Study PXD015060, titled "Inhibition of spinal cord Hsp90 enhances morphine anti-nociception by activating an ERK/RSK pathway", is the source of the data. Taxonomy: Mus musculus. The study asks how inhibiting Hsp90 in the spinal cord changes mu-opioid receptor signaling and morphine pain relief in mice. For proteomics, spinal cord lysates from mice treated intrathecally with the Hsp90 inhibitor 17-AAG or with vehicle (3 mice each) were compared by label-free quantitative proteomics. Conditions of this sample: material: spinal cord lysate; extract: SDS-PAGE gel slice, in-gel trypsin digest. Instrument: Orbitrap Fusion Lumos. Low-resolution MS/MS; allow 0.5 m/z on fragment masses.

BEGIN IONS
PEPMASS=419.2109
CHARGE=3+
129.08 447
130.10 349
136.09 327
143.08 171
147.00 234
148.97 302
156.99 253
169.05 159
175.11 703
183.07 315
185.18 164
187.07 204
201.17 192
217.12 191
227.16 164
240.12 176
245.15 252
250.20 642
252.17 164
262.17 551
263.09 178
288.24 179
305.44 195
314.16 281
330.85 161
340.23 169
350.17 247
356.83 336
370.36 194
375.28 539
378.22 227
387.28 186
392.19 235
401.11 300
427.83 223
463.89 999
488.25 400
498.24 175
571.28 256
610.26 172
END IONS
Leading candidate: KNS(ph)SLDRISR
Estimated confidence: toss-up, 60%
Close rivals: KNSS(ph)LDRISR, long shot, 35%
The site of the modification is ambiguous.
Protein: StAR-related lipid transfer protein 9 (Stard9, Q80TF6)
Position in protein: 2422-2431
Precursor neutral mass: 1254.611 Da
Fragment assignments, taking the likeliest candidate:
175.11,y1
262.17,y2
375.28,y3
314.16,b6-98^2
245.15,y2-17
392.19,b3-18 or b7-98^2
610.26,b5